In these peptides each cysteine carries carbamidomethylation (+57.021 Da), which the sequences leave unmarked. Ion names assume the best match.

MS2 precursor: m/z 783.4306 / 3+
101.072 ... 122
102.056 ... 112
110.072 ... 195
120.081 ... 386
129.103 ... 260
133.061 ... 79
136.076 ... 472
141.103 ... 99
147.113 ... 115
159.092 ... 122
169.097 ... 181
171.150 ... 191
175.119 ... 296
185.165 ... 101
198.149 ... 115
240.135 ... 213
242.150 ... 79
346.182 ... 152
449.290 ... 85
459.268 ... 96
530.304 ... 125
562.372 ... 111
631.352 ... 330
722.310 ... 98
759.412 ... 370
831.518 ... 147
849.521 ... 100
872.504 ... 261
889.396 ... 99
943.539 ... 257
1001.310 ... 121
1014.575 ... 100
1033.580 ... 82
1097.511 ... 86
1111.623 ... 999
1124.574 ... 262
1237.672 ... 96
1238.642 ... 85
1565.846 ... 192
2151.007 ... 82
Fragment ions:
101.072  immonium Q
110.072  immonium H
141.103  int. PA-CO
169.097  int. PA
175.119  y1
185.165  a2
240.135  int. PAA
242.150  int. LQ
346.182  y3
449.290  b4
459.268  y4
530.304  y5
562.372  b5
631.352  y6
759.412  y7
831.518  b8-H2O
849.521  b8
872.504  y8
943.539  y9
1014.575  y10
1111.623  y11
Top candidate: VIVHLSSINCLPAALQTALGNR picked at isotope +1
Confidence in the match: 0.90
Mods: only the fixed ones | Elemental formula: C102H175N31O30S | Calculated mass: 2346.2842 Da | Cleavages seen: 13 of 21 | Measured neutral mass: 2347.270 Da (M+1 peak)

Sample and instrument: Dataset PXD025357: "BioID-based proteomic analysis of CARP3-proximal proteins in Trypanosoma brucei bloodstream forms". Organism(s): Trypanosoma brucei. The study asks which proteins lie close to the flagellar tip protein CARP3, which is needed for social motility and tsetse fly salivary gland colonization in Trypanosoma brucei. The sample: material: cells; time: bloodstream form. Digestion of the proteins employed trypsin. Mass spectrometer used: Q Exactive. Charge deconvolution was applied to those fragments whose charge was readable.